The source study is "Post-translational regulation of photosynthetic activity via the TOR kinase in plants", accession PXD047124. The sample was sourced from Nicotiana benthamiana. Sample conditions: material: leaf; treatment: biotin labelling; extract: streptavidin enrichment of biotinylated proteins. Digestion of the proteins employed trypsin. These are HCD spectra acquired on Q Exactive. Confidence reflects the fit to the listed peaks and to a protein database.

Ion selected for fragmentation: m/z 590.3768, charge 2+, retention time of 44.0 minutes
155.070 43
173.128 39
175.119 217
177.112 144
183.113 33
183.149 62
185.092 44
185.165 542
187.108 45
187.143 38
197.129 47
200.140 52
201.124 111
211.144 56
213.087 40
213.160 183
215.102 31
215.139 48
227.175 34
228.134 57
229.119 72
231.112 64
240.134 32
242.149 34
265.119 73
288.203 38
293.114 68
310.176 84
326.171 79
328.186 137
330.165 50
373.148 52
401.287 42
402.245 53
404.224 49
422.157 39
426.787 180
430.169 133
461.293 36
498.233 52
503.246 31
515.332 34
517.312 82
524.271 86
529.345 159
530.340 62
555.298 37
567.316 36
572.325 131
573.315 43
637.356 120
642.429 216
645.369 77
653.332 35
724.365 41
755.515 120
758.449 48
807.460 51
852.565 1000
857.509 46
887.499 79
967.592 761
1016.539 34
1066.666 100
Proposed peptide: IVDPLLQILR, 0.99
Error: +0.3 ppm | Explained intensity: 63% | Bonds covered: 9 of 9 | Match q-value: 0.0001 | Precursor neutral mass: 1178.739 Da
Interpreted peaks: {"y1": 175.119, "internal PL-CO": 183.149, "internal DP-CO": 185.092, "a2": 185.165, "internal VD-CO": 187.108, "internal PL": 211.144, "internal DP": 213.087, "b2": 213.160, "internal VD": 215.102, "internal LL": 227.175, "internal LQ": 242.149, "y2": 288.203, "b3-H2O": 310.176, "internal DPL": 326.171, "b3": 328.186, "y3": 401.287, "y7++": 426.787, "y4": 529.345, "y5": 642.429, "y6": 755.515, "y7": 852.565, "y8": 967.592, "y9": 1066.666}